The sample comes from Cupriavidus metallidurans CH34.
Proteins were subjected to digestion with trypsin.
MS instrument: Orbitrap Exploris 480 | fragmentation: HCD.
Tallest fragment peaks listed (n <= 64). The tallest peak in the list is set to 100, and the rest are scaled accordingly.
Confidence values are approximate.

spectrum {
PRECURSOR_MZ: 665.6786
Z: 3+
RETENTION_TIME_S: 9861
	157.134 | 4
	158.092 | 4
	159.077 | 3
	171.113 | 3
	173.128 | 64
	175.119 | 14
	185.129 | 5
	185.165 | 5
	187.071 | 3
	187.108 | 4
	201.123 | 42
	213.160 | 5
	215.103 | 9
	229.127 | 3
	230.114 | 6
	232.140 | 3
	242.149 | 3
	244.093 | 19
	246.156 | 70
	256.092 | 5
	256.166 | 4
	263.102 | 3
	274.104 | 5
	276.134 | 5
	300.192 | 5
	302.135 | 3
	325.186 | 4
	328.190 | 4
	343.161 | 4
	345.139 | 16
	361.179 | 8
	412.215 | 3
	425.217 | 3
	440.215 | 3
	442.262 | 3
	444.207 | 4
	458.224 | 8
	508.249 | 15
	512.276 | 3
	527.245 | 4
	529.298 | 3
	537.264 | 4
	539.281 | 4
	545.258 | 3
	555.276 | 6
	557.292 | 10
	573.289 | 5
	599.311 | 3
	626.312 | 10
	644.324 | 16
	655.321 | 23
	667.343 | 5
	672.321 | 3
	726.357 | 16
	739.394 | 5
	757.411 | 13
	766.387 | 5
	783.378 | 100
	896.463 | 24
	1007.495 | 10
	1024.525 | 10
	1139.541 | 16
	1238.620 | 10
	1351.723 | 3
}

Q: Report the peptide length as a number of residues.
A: A total of 19 residues.

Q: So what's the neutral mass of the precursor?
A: Mass (neutral) 1994.014 Da, computed as (m/z − 1.00728) × 3.

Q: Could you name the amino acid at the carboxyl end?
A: Arginine, symbol R.

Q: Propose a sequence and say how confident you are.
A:
* SLVDSAALVDQLGAFFDAR (prob. 0.99)

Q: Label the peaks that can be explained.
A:
  157.134 internal AL-CO
  158.092 y1-NH3
  159.077 internal SA
  171.113 internal LG
  173.128 a2
  175.119 y1
  185.129 internal AL
  185.165 internal LV-CO
  187.071 internal DA
  187.108 internal VD-CO
  201.123 b2
  213.160 internal LV
  215.103 internal VD
  229.127 y2-NH3
  230.114 internal SAA
  242.149 internal QL
  244.093 internal DQ
  246.156 y2
  256.092 internal DSA-H2O
  256.166 internal AAL
  263.102 internal FD
  274.104 internal DSA
  276.134 internal GAF
  300.192 b3
  302.135 internal VDS
  343.161 internal VDQ
  345.139 internal DSAA
  361.179 y3
  508.249 y4
  555.276 b6-H2O
  573.289 b6
  626.312 b7-H2O
  644.324 b7
  655.321 y5
  667.343 y12-H2O++
  726.357 y6
  739.394 b8-H2O
  757.411 b8
  783.378 y7
  896.463 y8
  1007.495 y9-NH3
  1024.525 y9
  1139.541 y10
  1238.620 y11

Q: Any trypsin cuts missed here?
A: No site was missed.

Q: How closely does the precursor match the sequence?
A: The calculated m/z equals 665.6776; accordingly, the error equals +1.5 ppm.